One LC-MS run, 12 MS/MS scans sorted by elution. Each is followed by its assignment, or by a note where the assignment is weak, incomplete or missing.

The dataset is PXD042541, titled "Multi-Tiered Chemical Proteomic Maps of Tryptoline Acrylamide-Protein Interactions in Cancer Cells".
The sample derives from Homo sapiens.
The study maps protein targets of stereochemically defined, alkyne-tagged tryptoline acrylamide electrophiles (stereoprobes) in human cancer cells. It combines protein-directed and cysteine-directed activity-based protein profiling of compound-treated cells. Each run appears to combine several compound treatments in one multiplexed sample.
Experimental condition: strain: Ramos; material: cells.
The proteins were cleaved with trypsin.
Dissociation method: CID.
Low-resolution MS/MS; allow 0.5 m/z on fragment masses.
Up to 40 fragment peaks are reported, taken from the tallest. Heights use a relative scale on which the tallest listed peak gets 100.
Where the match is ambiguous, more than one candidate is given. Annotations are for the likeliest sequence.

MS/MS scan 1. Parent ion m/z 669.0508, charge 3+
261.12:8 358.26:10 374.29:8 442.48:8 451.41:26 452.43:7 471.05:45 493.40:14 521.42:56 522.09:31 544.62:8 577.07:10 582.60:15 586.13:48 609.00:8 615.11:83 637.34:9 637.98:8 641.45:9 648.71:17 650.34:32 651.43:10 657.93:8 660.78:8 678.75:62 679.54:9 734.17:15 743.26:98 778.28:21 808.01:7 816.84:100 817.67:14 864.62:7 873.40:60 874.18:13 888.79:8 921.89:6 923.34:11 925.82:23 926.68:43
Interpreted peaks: 261.12 = b2+ | 374.29 = b3+ | 442.48 = y2++ | 451.41 = y1+ | 452.43 = y1+ 13C | 471.05 = y3++ | 493.40 = a4+ | 521.42 = b4+ | 582.60 = y10+++ | 586.13 = y5++ | 615.11 = y11+++ | 650.34 = b5+ or y6++ | 678.75 = y7++ | 734.17 = y8-H2O++ | 743.26 = y8++ | 778.28 = b11++ | 816.84 = y9++ | 873.40 = y10++ | 921.89 = y11++
Possible peptides: {"YPLFEGQETGK[TMTpro]K[TMTpro]": 0.99}
Bonds covered: 9 of 11
Taxon: Homo sapiens

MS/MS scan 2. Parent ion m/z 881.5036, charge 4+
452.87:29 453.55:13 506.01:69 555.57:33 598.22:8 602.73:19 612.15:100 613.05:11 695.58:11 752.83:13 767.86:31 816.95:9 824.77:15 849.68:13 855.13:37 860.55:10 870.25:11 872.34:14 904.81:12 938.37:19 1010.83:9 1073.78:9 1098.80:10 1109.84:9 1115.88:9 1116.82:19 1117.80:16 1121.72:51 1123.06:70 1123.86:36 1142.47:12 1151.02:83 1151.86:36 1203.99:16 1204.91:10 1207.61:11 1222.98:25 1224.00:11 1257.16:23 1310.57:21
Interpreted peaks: 452.87 = y5++ | 506.01 = b4++ | 555.57 = b5++ | 602.73 = y8++ | 612.15 = b6++ | 767.86 = y18+++ or b9++ | 816.95 = y12++ | 824.77 = b10++ | 872.34 = y13-H2O++ | 904.81 = y5+ | 1010.83 = b4+ | 1098.80 = y7-H2O+ | 1109.84 = b5+ | 1116.82 = y7+ | 1117.80 = y7+ 13C | 1142.47 = y18-H2O++ | 1151.02 = y18++ | 1203.99 = y8+ | 1204.91 = y8+ 13C | 1207.61 = y19++ | 1222.98 = b6+ | 1224.00 = b6+ 13C | 1257.16 = y20++ | 1310.57 = b19++
Possible peptides: {"[TMTpro]-K[TMTpro]GTDVLPSQIDQQN[Deamidated]SVSPDTPVRK[TMTpro]": 0.70, "[TMTpro]-K[TMTpro]GTDVLPSQIDQQNSVSPDTPVRK[TMTpro] via the M+1 peak": 0.10, "[TMTpro]-K[TMTpro]GTDVLPSQIDQQ[Deamidated]NSVSPDTPVRK[TMTpro]": 0.10}
A deamidated peptide is hard to tell from a heavier isotope of the unmodified one.
Taxon: Homo sapiens

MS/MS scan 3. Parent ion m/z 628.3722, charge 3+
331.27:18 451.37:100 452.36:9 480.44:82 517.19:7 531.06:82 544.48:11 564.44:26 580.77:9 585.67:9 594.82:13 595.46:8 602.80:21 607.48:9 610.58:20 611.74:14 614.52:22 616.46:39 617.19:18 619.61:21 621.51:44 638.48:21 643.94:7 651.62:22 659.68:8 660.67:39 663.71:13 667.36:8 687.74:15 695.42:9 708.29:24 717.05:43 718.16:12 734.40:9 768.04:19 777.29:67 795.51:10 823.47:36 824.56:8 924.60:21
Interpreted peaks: 331.27 = b3+ | 451.37 = y1+ | 452.36 = y1+ 13C | 480.44 = y6++ | 531.06 = y7++ | 564.44 = y2+ | 594.82 = y8++ | 621.51 = y3+ | 638.48 = b6+ | 651.62 = b13-H2O++ | 660.67 = b13++ | 695.42 = b7+ | 717.05 = b14++ | 777.29 = y12++ | 823.47 = b8+ | 824.56 = b8+ 13C | 924.60 = b9+
Possible peptides: {"TQTPPLGQTPQLGLK[TMTpro]": 0.99}
Bonds covered: 8 of 14
Taxon: Homo sapiens

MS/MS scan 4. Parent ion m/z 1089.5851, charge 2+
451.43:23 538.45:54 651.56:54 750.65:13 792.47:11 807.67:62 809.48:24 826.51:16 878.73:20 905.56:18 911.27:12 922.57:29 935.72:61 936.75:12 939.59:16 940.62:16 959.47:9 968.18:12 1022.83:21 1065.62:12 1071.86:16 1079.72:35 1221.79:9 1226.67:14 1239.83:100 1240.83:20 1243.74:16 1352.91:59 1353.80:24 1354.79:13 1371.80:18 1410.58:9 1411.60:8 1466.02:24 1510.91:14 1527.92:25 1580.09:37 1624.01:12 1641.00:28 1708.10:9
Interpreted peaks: 451.43 = y1+ | 538.45 = y2+ | 651.56 = y3+ | 750.65 = y4+ | 807.67 = y5+ | 809.48 = b7-NH3+ | 826.51 = b7+ | 878.73 = y6+ | 911.27 = y15++ | 922.57 = b8-NH3+ | 935.72 = y7+ | 936.75 = y7+ 13C | 939.59 = b8+ | 968.18 = y16++ | 1022.83 = y8+ | 1079.72 = y9+ | 1221.79 = y10-H2O+ | 1226.67 = b11-NH3+ | 1239.83 = y10+ | 1240.83 = y10+ 13C | 1243.74 = b11+ | 1352.91 = y11+ | 1371.80 = b13+ | 1466.02 = y12+ | 1510.91 = b15-NH3+ | 1527.92 = b15+ | 1580.09 = y13+ | 1624.01 = b16-NH3+ | 1641.00 = b16+ | 1708.10 = y14+
Possible peptides: {"NENLQNLLC[Carbamidomethyl]GSGAGVISK[TMTpro]": 0.99}
Bonds covered: 16 of 17
Taxon: Homo sapiens

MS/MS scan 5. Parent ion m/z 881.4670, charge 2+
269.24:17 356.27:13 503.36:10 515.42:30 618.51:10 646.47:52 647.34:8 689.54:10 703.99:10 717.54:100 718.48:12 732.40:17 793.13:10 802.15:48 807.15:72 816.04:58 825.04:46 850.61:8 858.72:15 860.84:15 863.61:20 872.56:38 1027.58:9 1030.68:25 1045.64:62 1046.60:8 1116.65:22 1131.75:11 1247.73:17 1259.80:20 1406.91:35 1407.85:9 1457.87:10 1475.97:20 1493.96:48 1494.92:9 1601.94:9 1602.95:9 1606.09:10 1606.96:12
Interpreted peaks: 269.24 = y2+ | 356.27 = y3+ | 503.36 = y4+ | 515.42 = b2+ | 618.51 = a3+ | 646.47 = b3+ | 647.34 = b3+ 13C | 689.54 = a4+ | 717.54 = b4+ | 718.48 = b4+ 13C | 732.40 = y6+ | 816.04 = b12++ | 872.56 = precursor-H2O++ | 1027.58 = y9-H2O+ | 1030.68 = b7+ | 1045.64 = y9+ | 1046.60 = y9+ 13C | 1116.65 = y10+ | 1131.75 = b8+ | 1247.73 = y11+ | 1259.80 = b9+ | 1406.91 = b10+ | 1407.85 = b10+ 13C | 1475.97 = b11-H2O+ | 1493.96 = b11+ | 1494.92 = b11+ 13C
Possible peptides: {"[TMTpro]-PLMAPSETQFSHL": 0.99}
Bonds covered: 9 of 12
Taxon: Homo sapiens

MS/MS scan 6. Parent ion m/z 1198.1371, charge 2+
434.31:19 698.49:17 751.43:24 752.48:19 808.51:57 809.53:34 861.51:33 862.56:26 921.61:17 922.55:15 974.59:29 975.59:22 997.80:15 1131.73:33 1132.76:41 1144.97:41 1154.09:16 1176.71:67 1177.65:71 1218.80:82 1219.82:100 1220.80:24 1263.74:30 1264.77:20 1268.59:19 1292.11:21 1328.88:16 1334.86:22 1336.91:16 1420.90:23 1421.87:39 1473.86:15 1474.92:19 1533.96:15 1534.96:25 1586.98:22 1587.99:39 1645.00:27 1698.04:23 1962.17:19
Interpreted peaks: 434.31 = b1+ | 698.49 = b3+ | 751.43 = y7+ | 808.51 = y8+ | 809.53 = y8+ 13C | 861.51 = b4+ | 921.61 = y9+ | 974.59 = b5+ | 975.59 = b5+ 13C | 1131.73 = y11+ | 1176.71 = b7+ | 1218.80 = y12+ | 1263.74 = b8+ | 1264.77 = b8+ 13C | 1420.90 = y14+ | 1473.86 = b10+ | 1533.96 = y15+ | 1586.98 = b11+
Possible peptides: {"[TMTpro]-ETYYLSDSPLLGPPVGEPR via the M+1 peak": 0.99}
Bonds covered: 9 of 18
Taxon: Homo sapiens

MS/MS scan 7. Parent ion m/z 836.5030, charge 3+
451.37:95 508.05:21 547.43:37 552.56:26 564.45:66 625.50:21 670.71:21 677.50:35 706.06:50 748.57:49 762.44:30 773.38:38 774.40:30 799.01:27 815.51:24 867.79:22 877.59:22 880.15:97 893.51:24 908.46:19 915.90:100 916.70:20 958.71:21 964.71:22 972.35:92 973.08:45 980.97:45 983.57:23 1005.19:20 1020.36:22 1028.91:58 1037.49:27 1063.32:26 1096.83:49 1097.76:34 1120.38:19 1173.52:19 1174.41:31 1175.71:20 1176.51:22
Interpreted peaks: 451.37 = y1+ | 508.05 = y6++ | 547.43 = b2+ | 564.45 = y2+ | 677.50 = y3+ | 706.06 = y10++ | 748.57 = y4+ | 762.44 = y11++ | 773.38 = b4+ | 815.51 = b12++ | 867.79 = y13++ | 877.59 = y5+ | 880.15 = b13++ | 915.90 = b14++ | 972.35 = b15++ | 980.97 = y15++ | 983.57 = b6+ | 1028.91 = b16++ | 1037.49 = y16++ | 1096.83 = b7+ | 1097.76 = b7+ 13C | 1175.71 = b8-H2O+
Possible peptides: {"[TMTpro]-ELPEPILPADLHEALLK[TMTpro] via the M+1 peak": 0.99}
Bonds covered: 11 of 16

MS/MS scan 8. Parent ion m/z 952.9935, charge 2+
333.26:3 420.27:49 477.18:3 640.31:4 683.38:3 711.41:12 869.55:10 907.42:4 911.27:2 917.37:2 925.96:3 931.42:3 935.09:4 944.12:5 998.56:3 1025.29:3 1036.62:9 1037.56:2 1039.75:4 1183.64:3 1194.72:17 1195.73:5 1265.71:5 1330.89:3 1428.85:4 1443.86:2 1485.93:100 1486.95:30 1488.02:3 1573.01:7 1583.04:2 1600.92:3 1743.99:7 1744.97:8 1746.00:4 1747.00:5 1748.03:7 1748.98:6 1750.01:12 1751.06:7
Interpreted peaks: 333.26 = y3+ | 420.27 = b1+ | 640.31 = b3+ | 683.38 = a4+ | 711.41 = b4+ | 869.55 = y7+ | 907.42 = b6+ | 944.12 = precursor-H2O++ | 998.56 = y8+ | 1036.62 = b7+ | 1037.56 = b7+ 13C | 1183.64 = b8+ | 1194.72 = y10+ | 1195.73 = y10+ 13C | 1265.71 = y11+ | 1330.89 = b9+ | 1428.85 = y12+ | 1443.86 = b10+ | 1485.93 = y13+ | 1486.95 = y13+ 13C | 1573.01 = b11+
Possible peptides: {"[TMTpro]-N[Deamidated]GYAPVEFFLEGTR": 0.99}
Bonds covered: 10 of 13
Taxon: Homo sapiens

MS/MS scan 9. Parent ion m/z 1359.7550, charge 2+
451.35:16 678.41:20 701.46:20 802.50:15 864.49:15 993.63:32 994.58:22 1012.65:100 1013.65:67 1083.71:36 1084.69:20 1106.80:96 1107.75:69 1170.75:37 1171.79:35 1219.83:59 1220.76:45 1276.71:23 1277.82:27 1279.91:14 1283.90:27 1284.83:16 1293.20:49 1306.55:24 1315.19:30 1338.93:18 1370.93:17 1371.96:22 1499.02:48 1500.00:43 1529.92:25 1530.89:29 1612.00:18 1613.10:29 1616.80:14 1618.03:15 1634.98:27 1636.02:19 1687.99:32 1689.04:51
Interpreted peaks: 451.35 = y1+ | 678.41 = b3+ | 701.46 = y3+ | 802.50 = y4+ | 864.49 = b5+ | 993.63 = b6+ | 994.58 = b6+ 13C | 1012.65 = y6+ | 1013.65 = y6+ 13C | 1083.71 = y7+ | 1084.69 = y7+ 13C | 1106.80 = b7+ | 1107.75 = b7+ 13C | 1170.75 = y8+ | 1219.83 = b8+ | 1220.76 = b8+ 13C | 1276.71 = b9+ | 1283.90 = y9+ | 1284.83 = y9+ 13C | 1370.93 = y10+ | 1499.02 = y12+ | 1500.00 = y12+ 13C | 1529.92 = b12-H2O+ | 1612.00 = y13+ | 1634.98 = b13+ | 1636.02 = b13+ 13C | 1687.99 = b14-H2O+
Possible peptides: {"[TMTpro]-ELMGEEILGASLSAPLTSYK[TMTpro] via the M+1 peak": 0.99}
Bonds covered: 14 of 19
Taxon: Homo sapiens

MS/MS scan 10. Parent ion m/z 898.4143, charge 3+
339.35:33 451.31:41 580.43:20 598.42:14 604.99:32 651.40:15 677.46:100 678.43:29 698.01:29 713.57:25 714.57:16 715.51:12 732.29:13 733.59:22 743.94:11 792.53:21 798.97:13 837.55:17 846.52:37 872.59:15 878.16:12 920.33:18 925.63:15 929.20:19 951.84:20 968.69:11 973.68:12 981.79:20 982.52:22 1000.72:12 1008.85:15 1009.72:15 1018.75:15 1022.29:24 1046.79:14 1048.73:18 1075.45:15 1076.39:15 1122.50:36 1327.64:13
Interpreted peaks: 339.35 = y3++ | 451.31 = y1+ | 580.43 = y2+ | 604.99 = y8++ | 677.46 = y3+ | 678.43 = y3+ 13C | 698.01 = y9++ | 732.29 = b6-NH3+ | 733.59 = y10++ | 792.53 = y4+ | 798.97 = y11++ | 872.59 = y12++ | 951.84 = b16++ | 1008.85 = b17++ | 1046.79 = y15++ | 1048.73 = b18-H2O++ | 1075.45 = y16++
Possible peptides: {"ENDWGFSNFMAWSEVTDPEK[TMTpro]": 0.99}
Bonds covered: 11 of 19
Taxon: Homo sapiens

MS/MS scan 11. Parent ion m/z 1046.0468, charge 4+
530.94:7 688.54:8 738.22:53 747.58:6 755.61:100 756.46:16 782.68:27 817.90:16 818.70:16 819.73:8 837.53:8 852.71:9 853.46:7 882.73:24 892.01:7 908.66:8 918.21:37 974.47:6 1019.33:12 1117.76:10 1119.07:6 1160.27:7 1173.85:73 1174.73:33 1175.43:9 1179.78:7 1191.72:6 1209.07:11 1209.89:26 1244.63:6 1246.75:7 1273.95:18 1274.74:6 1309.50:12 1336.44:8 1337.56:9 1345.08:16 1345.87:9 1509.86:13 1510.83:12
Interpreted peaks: 755.61 = y14++ | 782.68 = b14++ | 882.73 = b16++ | 918.21 = b17++ | 1019.33 = y19++ | 1173.85 = y22++ | 1191.72 = b10+ | 1209.07 = y23++ | 1244.63 = y11+ | 1273.95 = y24++ | 1309.50 = y25++ | 1336.44 = b25++ | 1345.08 = y26++ | 1509.86 = y14+ | 1510.83 = y14+ 13C
Possible peptides: {"[TMTpro]-GEGAITSSAITTVAAEAPVLPLSTEPPAAPATSAYTC[Carbamidomethyl]FR via the M+1 peak": 0.90}
Bonds covered: 9 of 38
Taxon: Homo sapiens

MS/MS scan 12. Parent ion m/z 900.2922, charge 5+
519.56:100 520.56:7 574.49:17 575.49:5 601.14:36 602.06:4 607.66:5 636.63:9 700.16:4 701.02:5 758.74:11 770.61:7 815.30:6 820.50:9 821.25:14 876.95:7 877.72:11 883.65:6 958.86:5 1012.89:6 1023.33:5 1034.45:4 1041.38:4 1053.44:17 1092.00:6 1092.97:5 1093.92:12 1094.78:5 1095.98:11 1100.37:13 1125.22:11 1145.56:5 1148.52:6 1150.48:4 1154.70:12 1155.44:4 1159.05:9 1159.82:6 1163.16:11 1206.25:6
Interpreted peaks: 519.56 = y4++ | 574.49 = b3+ | 575.49 = b3+ 13C | 601.14 = y5++ | 636.63 = y6++ | 701.02 = y7++ | 758.74 = y8++ | 770.61 = b5+ | 1023.33 = b16++ | 1095.98 = y23+++ | 1159.05 = b19++
Possible peptides: {"[TMTpro]-GLVPVLENSQGQLIYESAITC[Carbamidomethyl]EYLDEAYPGK[TMTpro]K[TMTpro]": 0.90}
Bonds covered: 10 of 31
Taxon: Homo sapiens